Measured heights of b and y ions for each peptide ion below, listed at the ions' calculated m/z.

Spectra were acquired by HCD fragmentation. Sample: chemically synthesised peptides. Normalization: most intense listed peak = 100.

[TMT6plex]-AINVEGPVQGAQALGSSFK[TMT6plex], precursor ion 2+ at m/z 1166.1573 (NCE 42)
[301.207,82] (b_1)
[376.276,31] (y_1)
[414.291,42] (b_2)
[523.344,18] (y_2)
[528.334,100] (b_3)
[597.838,2] (y_10++)
[610.376,15] (y_3)
[627.403,29] (b_4)
[697.408,13] (y_4)
[711.401,1] (y_12++)
[754.430,25] (y_5)
[756.445,34] (b_5)
[813.467,23] (b_6)
[867.514,12] (y_6)
[910.520,3] (b_7)
[938.551,9] (y_7)
[1009.588,7] (b_8)
[1066.609,5] (y_8)
[1137.646,5] (y_9)
[1194.668,8] (y_10)
[1265.705,2] (b_11)
[1322.727,2] (y_11)

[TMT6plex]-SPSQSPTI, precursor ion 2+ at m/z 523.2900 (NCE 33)
[132.102,6] (y_1)
[233.150,14] (y_2)
[317.202,17] (b_1)
[330.202,47] (y_3)
[417.234,7] (y_4)
[501.287,14] (b_3)
[629.346,49] (b_4)
[716.378,100] (b_5)
[914.478,12] (b_7)

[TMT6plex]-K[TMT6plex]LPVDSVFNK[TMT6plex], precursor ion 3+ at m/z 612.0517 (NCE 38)
[294.218,13] (b_1++)
[350.760,29] (b_2++)
[376.276,16] (y_1)
[399.286,7] (b_3++)
[448.820,13] (b_4++)
[490.319,22] (y_2)
[506.334,100] (b_5++)
[549.850,41] (b_6++)
[587.428,10] (b_1)
[599.384,22] (b_7++)
[637.387,38] (y_3)
[672.918,8] (b_8++)
[700.512,7] (b_2)
[729.940,4] (b_9++)
[736.456,5] (y_4)
[823.488,25] (y_5)
[896.633,1] (b_4)
[938.514,9] (y_6)
[1011.660,5] (b_5)
[1037.583,2] (y_7)
[1098.692,1] (b_6)
[1134.636,8] (y_8)
[1197.761,2] (b_7)
[1247.720,1] (y_9)

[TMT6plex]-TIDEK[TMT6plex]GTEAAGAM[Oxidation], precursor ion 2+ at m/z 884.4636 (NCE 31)
[166.053,13] (y_1)
[237.090,5] (y_2)
[294.112,7] (y_3)
[365.149,7] (y_4)
[436.186,4] (y_5)
[444.302,6] (b_2)
[551.829,3] (b_6++)
[559.329,38] (b_3)
[602.353,7] (b_7++)
[666.874,38] (b_8++)
[688.371,11] (b_4)
[702.393,48] (b_9++)
[737.911,66] (b_10++)
[766.422,66] (b_11++)
[801.941,100] (b_12++)
[1045.629,4] (b_5)
[1080.556,3] (y_9)
[1209.598,8] (y_10)
[1332.741,4] (b_8)
[1474.815,4] (b_10)

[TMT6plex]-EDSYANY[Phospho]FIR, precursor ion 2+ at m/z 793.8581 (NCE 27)
[175.119,54] (y_1)
[288.203,5] (y_2)
[359.213,27] (b_1)
[435.271,4] (y_3)
[474.240,100] (b_2)
[561.272,14] (b_3)
[678.301,4] (y_4)
[724.335,16] (b_4)
[792.344,7] (y_5)
[795.372,15] (b_5)
[863.381,12] (y_6)
[1026.444,5] (y_7)
[1113.476,36] (y_8)
[1152.445,7] (b_7)
[1228.503,8] (y_9)
[1299.513,9] (b_8)
[1412.597,14] (b_9)

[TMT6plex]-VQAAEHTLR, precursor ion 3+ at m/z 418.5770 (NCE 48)
[175.119,55] (y_1)
[263.658,4] (y_4++)
[288.203,13] (y_2)
[329.239,88] (b_1)
[389.251,26] (y_3)
[457.297,100] (b_2)
[526.310,10] (y_4)
[528.334,35] (b_3)
[599.371,7] (b_4)
[655.352,2] (y_5)
[728.414,1] (b_5)

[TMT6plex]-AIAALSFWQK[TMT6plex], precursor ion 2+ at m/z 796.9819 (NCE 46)
[301.207,100] (b_1)
[376.276,33] (y_1)
[414.291,64] (b_2)
[485.328,73] (b_3)
[504.334,16] (y_2)
[556.366,62] (b_4)
[669.450,23] (b_5)
[690.414,11] (y_3)
[756.482,17] (b_6)
[837.482,3] (y_4)
[903.550,2] (b_7)
[924.514,4] (y_5)
[1037.598,2] (y_6)

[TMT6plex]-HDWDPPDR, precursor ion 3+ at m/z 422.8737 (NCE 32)
[175.119,36] (y_1)
[184.118,8] (b_1++)
[194.103,1] (y_3++)
[241.632,14] (b_2++)
[242.629,28] (y_4++)
[290.146,6] (y_2)
[334.671,14] (b_3++)
[367.229,22] (b_1)
[387.199,41] (y_3)
[392.185,34] (b_4++)
[393.182,1] (y_6++)
[482.256,64] (b_2)
[484.251,100] (y_4)
[599.278,2] (y_5)
[668.335,4] (b_3)
[783.362,20] (b_4)
[785.358,1] (y_6)

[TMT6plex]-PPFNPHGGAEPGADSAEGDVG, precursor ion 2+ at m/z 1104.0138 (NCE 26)
[476.199,1] (y_5)
[571.344,5] (b_3)
[617.314,9] (b_10++)
[634.268,3] (y_7)
[665.841,2] (b_11++)
[685.387,16] (b_4)
[729.870,10] (b_13++)
[782.440,1] (b_5)
[787.383,29] (b_14++)
[830.899,10] (b_15++)
[866.418,18] (b_16++)
[919.499,22] (b_6)
[930.939,43] (b_17++)
[959.450,13] (b_18++)
[974.406,49] (y_11)
[976.520,8] (b_7)
[1016.964,100] (b_19++)
[1033.542,3] (b_8)
[1066.498,53] (b_20++)
[1233.621,59] (b_10)
[1288.529,5] (y_15)
[1387.696,2] (b_12)
[1458.733,3] (b_13)
[1522.641,5] (y_17)
[1573.760,3] (b_14)

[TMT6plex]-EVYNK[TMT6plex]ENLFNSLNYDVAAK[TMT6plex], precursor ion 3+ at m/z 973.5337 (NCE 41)
[359.213,60] (b_1)
[376.276,100] (y_1)
[447.313,53] (y_2)
[458.281,35] (b_2)
[518.350,49] (y_3)
[546.826,12] (b_5++)
[611.348,20] (b_6++)
[617.418,41] (y_4)
[621.345,18] (b_3)
[668.369,79] (b_7++)
[724.911,27] (b_8++)
[732.445,24] (y_5)
[735.387,17] (b_4)
[798.445,21] (b_9++)
[855.467,28] (b_10++)
[895.509,13] (y_6)
[898.983,10] (b_11++)
[955.525,6] (b_12++)
[1009.552,15] (y_7)
[1012.546,8] (b_13++)
[1122.636,6] (y_8)
[1151.591,6] (b_15++)
[1209.668,4] (y_9)
[1221.688,5] (b_6)
[1323.711,3] (y_10)
[1335.731,8] (b_7)
[1448.815,3] (b_8)

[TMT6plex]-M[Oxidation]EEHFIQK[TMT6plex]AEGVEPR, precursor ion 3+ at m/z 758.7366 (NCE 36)
[175.119,18] (y_1)
[272.172,100] (y_2)
[377.206,2] (b_1)
[386.678,5] (b_4++)
[401.214,3] (y_3)
[460.213,2] (b_5++)
[506.248,2] (b_2)
[557.304,16] (y_5)
[557.825,2] (y_8++)
[621.854,6] (y_9++)
[635.291,2] (b_3)
[678.396,6] (y_10++)
[686.347,5] (y_6)
[751.930,6] (y_11++)
[757.384,8] (y_7)
[772.350,3] (b_4)
[794.932,2] (b_9++)
[820.460,10] (y_12++)
[859.453,3] (b_10++)
[884.981,7] (y_13++)
[887.964,3] (b_11++)
[919.418,2] (b_5)
[937.498,2] (b_12++)
[949.502,9] (y_14++)
[1002.019,9] (b_13++)
[1050.545,3] (b_14++)
[1114.642,4] (y_8)
[1242.700,5] (y_9)
[1355.784,3] (y_10)
[1502.853,2] (y_11)